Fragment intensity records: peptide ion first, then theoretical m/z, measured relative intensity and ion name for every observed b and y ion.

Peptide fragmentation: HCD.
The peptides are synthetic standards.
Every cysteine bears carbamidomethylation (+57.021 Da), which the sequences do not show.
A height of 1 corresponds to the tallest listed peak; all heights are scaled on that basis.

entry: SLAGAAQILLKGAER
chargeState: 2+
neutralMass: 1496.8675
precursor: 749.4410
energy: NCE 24
mz: [175.12,201.12,329.18,375.20,400.22,432.22,471.26,549.84,560.32,585.35,599.31,613.86,649.38,673.40,712.40,786.48,825.48,899.57,938.57,1027.63,1098.66,1226.72,1323.76]
abundance: [0.145,0.203,0.050,0.050,0.077,0.539,0.058,0.201,0.310,0.070,0.143,0.463,1.000,0.247,0.230,0.399,0.153,0.342,0.076,0.402,0.373,0.076,0.075]
assignment: ["y1+","b2+","b4+","y3+","b5+","y4+","b6+","y10++","y5+","y11++","b7+","y12++","y13++","y6+","b8+","y7+","b9+","y8+","b10+","y9+","y10+","y12+","b14+"]

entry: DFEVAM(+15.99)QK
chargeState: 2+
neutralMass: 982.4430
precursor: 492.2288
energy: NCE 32
mz: [147.11,247.13,263.10,275.17,392.15,422.21,491.21,493.24,562.25,592.31,721.35,868.42]
abundance: [0.047,0.032,0.847,0.230,0.363,0.342,0.025,1.000,0.006,0.860,0.938,0.006]
assignment: ["y1+","y4++","b2+","y2+","b3+","y3+","b4+","y4+","b5+","y5+","y6+","y7+"]

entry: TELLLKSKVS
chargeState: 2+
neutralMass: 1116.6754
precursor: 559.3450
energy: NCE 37
mz: [106.05,205.12,231.10,331.22,333.21,344.18,387.76,420.25,444.30,457.27,506.82,548.34,661.42,774.51,785.48,887.59,913.57,1016.64]
abundance: [0.034,0.064,1.000,0.008,0.065,0.386,0.035,0.111,0.059,0.061,0.031,0.201,0.187,0.109,0.035,0.087,0.030,0.009]
assignment: ["y1+","y2+","b2+","y6++","y3+","b3+","y7++","y4+","y8++","b4+","b9++","y5+","y6+","y7+","b7+","y8+","b8+","y9+"]

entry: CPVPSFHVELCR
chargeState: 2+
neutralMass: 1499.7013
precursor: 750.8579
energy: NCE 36
mz: [175.12,258.09,335.15,357.16,407.21,448.23,454.21,480.74,524.26,572.78,577.28,676.34,813.40,960.47,1047.50,1144.56,1243.63,1340.68]
abundance: [0.108,0.168,0.013,0.762,0.068,0.095,0.011,0.041,0.017,0.198,0.125,0.165,0.176,0.077,0.122,1.000,0.085,0.011]
assignment: ["y1+","b2+","y2+","b3+","y6++","y3+","b4+","y7++","y8++","y9++","y4+","y5+","y6+","y7+","y8+","y9+","y10+","y11+"]

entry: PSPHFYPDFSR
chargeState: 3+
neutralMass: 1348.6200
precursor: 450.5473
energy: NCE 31
mz: [175.12,185.09,210.11,262.15,282.14,283.64,311.15,365.17,392.68,409.22,419.20,471.21,524.25,534.75,566.27,583.27,621.30,626.79,729.34,784.36,931.43,1068.49]
abundance: [0.094,0.108,0.075,0.029,0.008,0.224,0.367,0.059,0.039,0.372,0.458,0.008,0.225,0.202,0.241,0.055,1.000,0.035,0.043,0.157,0.097,0.013]
assignment: ["y1+","b2+","b4++","y2+","b3+","b5++","y5++","b6++","y6++","y3+","b4+","b8++","y4+","y8++","b5+","y9++","y5+","y10++","b6+","y6+","y7+","y8+"]

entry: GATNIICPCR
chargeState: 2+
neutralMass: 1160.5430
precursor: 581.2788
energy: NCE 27
mz: [129.07,175.12,230.11,335.15,344.16,353.16,409.70,432.20,457.24,466.73,517.25,570.32,592.23,705.32,730.36,818.40,932.44,987.44,1033.49]
abundance: [0.024,0.028,0.049,0.009,0.076,0.009,0.010,0.331,0.179,0.016,0.033,0.046,0.620,1.000,0.023,0.165,0.100,0.002,0.016]
assignment: ["b2+","y1+","b3+","y2+","b4+","y5++","y6++","y3+","b5+","y7++","y8++","b6+","y4+","y5+","b7+","y6+","y7+","b9+","y8+"]

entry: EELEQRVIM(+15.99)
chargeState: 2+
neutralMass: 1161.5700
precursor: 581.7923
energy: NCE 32
mz: [166.05,259.09,279.14,331.69,372.18,378.21,393.19,396.21,452.75,501.22,534.31,662.37,785.38,791.41,884.45,904.49,997.53,1033.53]
abundance: [1.000,0.640,0.357,0.011,0.057,0.022,0.027,0.030,0.046,0.017,0.336,0.870,0.183,0.936,0.191,0.663,0.212,0.044]
assignment: ["y1+","b2+","y2+","y5++","b3+","y3+","b6++","y6++","y7++","b4+","y4+","y5+","b6+","y6+","b7+","y7+","b8+","y8+"]

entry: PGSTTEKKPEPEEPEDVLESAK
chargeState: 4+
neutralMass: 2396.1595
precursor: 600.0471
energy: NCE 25
mz: [274.16,305.18,323.69,427.88,434.22,470.90,494.25,503.25,528.27,546.26,547.31,558.77,584.60,617.63,641.32,646.38,705.84,727.35,761.40,818.89,876.40,890.45,925.94,987.50]
abundance: [0.056,0.075,0.061,0.092,0.134,0.681,0.931,0.205,0.086,0.222,0.352,0.056,0.454,0.062,0.163,0.118,1.000,0.054,0.350,0.116,0.347,0.103,0.080,0.236]
assignment: ["y5++","y3+","y6++","b12+++","y4+","b13+++","y9++","b14+++","b10++","b15+++","y5+","y10++","b16+++","b17+++","b12++","y6+","b13++","b20+++","y7+","b15++","b16++","y8+","b17++","y9+"]

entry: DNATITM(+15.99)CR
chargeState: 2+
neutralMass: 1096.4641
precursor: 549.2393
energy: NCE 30
mz: [175.12,230.08,292.12,301.11,335.15,348.66,399.19,402.16,434.70,482.18,583.23,696.32,797.36,868.40]
abundance: [0.039,0.903,0.007,0.282,0.108,0.047,0.009,0.119,0.018,0.165,1.000,0.742,0.713,0.295]
assignment: ["y1+","b2+","y4++","b3+","y2+","y5++","y6++","b4+","y7++","y3+","y4+","y5+","y6+","y7+"]

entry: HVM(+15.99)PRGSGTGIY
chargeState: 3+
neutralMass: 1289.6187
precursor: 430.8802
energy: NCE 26
mz: [182.08,237.13,295.17,384.17,391.19,419.70,453.23,470.23,481.22,498.74,555.28,996.47]
abundance: [0.577,0.076,0.012,0.007,0.003,0.005,0.005,0.038,0.004,1.000,0.502,0.218]
assignment: ["y1+","b2+","y2+","b3+","b7++","b8++","y4+","b9++","b4+","b10++","b11++","b10+"]